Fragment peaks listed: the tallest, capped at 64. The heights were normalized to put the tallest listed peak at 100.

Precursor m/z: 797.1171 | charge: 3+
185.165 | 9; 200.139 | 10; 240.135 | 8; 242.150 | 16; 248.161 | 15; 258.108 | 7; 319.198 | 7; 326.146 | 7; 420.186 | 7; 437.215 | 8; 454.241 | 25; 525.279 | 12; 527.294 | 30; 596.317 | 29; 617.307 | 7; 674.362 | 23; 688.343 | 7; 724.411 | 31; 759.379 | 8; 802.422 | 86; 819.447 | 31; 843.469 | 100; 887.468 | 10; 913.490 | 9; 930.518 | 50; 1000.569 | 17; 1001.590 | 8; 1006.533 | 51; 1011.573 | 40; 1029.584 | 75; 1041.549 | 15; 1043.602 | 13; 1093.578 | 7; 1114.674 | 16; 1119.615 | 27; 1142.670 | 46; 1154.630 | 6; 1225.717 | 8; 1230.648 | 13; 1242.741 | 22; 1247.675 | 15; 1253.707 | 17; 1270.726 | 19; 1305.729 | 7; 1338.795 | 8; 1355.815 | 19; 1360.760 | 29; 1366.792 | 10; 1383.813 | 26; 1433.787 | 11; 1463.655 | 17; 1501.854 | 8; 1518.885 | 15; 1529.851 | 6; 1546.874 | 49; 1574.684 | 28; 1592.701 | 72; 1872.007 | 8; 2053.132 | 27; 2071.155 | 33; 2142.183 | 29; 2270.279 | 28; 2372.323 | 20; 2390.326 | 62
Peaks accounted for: 200.14 = KA internal | 242.15 = LQ internal | 248.16 = y2 | 319.20 = y3 | 326.15 = PNN internal | 454.24 = PNNK internal | 525.28 = PNNKA internal | 527.29 = b5 | 596.32 = PNNKAA internal | 674.36 = b6 | 802.42 = b7 | 843.47 = y8 | 913.49 = b8-NH3 | 930.52 = b8 | 1001.59 = a9 | 1006.53 = y9 | 1011.57 = b9-H2O | 1029.58 = b9 | 1114.67 = a10 | 1119.62 = y10 | 1142.67 = b10 | 1230.65 = y11-NH3 | 1247.68 = y11 | 1253.71 = b11-NH3 | 1270.73 = b11 | 1355.82 = a12 | 1360.76 = y12 | 1366.79 = b12-NH3 | 1383.81 = b12 | 1518.89 = a13 | 1529.85 = b13-NH3 | 1546.87 = b13 | 1872.01 = b16 | 2053.13 = b18-H2O | 2071.16 = b18 | 2142.18 = b19 | 2270.28 = b20
Peptide matches:
1) LARADFQKVLQLYPNNKAAKT, very high, 99%
Molecular formula: C108H177N31O30 | Matched intensity: 69% | Bonds covered: 13 of 20 | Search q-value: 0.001 | Species: Homo sapiens | Precursor neutral mass: 2388.329 Da | Peptide ends: one end was not made by the enzyme | Residues the ladder does not order: L1-D5, P14-N16, K17-A18

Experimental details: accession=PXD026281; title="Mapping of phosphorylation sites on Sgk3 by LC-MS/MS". Derived from Homo sapiens. Recorded for this sample: strain: HEK 293T cells (expression host); material: purified recombinant Sgk3 protein; extract: GluC digest. The proteins had been digested by Glu-C. The peptides were measured on Q Exactive. The software merged each recognised isotope cluster into one peak at charge 1.